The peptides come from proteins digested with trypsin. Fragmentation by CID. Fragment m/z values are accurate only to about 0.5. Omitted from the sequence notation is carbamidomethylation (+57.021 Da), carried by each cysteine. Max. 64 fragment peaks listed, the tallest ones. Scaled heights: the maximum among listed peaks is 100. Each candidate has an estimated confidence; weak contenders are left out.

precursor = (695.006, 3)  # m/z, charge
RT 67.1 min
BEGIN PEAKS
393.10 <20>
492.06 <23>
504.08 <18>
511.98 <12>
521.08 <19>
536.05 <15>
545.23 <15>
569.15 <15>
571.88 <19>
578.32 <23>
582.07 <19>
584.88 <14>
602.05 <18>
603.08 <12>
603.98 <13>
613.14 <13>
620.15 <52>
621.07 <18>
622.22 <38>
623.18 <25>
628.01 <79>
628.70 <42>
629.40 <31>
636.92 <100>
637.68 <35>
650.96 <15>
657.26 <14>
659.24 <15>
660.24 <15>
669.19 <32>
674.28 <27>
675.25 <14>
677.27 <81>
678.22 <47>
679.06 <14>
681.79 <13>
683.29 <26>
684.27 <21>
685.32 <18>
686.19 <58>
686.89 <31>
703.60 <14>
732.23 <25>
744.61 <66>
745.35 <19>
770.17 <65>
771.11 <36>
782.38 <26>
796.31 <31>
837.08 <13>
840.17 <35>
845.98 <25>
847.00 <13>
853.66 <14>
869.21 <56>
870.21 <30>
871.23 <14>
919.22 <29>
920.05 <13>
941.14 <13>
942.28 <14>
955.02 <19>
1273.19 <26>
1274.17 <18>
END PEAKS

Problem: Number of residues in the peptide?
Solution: 17 residues.

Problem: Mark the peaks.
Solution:
ion	m/z
y3 +FAR	393.10
y4 +V	492.06
y5 +Q	620.15
y6 +G	677.27
y7 +Y	840.17
y8 +T	941.14
y10++ +WE	628.70
b5	536.05
b9++	571.88
b10++ +T	622.22
b11++ +Y	703.60
b12++ +G	732.23
b13++ +Q	796.31
b14++ +V	845.98
b15++ +F	919.22
b16++ +A	955.02
y6-H2O	659.24
y5 isotope	621.07
y6 isotope	678.22

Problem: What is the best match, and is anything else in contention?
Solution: {"LHLGDYQWETYGQVFAR": 0.99}

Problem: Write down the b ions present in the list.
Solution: b5, b9, b10, b11, b12, b13, b14, b15 and b16.

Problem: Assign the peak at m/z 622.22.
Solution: m/z 622.22 is due to b10++, that is, the first 10 residues (LHLGDYQWET), charge 2+.

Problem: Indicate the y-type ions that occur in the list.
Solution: y3, y4, y5, y6, y7, y8 and y10.

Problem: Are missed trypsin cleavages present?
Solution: None were missed.